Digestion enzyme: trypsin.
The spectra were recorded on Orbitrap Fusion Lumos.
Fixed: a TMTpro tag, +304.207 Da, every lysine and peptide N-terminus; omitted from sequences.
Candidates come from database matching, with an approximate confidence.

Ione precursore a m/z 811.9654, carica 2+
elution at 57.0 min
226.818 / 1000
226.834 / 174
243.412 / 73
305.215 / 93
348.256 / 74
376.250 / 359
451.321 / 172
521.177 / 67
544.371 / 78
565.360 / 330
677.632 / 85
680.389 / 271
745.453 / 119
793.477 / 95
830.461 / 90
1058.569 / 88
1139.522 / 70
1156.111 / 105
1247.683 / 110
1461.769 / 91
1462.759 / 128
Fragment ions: 451.321 = y1, 565.360 = y2, 680.389 = y3, 793.477 = y4, 1247.683 = y8, 376.250 = b1, 830.461 = b5, 1058.569 = b7, 348.256 = a1, 305.215 = cleaved tag
Match: APIEDIN(deam)NK (confidence 99%)
Elemental formula: C59[13C]14H121N13[15N]4O23 | Bond coverage: 5 of 8 | Neutral mass: 1621.916 Da | Residues the ladder does not order: P2-D5